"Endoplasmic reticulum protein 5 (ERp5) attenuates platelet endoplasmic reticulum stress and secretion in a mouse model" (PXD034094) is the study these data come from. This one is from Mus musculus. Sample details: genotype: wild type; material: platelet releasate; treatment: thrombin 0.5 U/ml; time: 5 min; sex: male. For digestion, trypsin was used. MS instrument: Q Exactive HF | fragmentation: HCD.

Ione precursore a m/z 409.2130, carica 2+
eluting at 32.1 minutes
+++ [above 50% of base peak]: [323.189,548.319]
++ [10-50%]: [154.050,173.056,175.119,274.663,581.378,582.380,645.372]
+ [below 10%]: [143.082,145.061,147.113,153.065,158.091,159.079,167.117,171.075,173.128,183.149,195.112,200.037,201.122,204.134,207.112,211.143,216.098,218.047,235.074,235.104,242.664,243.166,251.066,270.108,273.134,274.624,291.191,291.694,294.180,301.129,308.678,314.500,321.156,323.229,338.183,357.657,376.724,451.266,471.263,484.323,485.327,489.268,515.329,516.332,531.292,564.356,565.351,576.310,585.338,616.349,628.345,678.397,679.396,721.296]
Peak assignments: y1 +R (175.12), y2 +Y (338.18), y3 +I (451.27), y4 +P (548.32), y4^2+ (274.66), y5 +P (645.37), y5^2+ (323.19), b2 +GD (173.06), b3 +P (270.11), y1-NH3 (158.09), y2-NH3 (321.16), y4-NH3 (531.29), y5-NH3 (628.35), a2 (145.06), internal PP-CO (167.12), internal PI-CO (183.15), internal PP (195.11), internal PI (211.14), internal PPIY (471.26)
Ranked matches:
#1 GDPPIYR, 0.95
Modified residues: none
Elemental formula: C37H56N10O11
Calculated monoisotopic mass: 816.4130 Da
Precursor error: -1.9 ppm
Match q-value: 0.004
Taxon: Mus musculus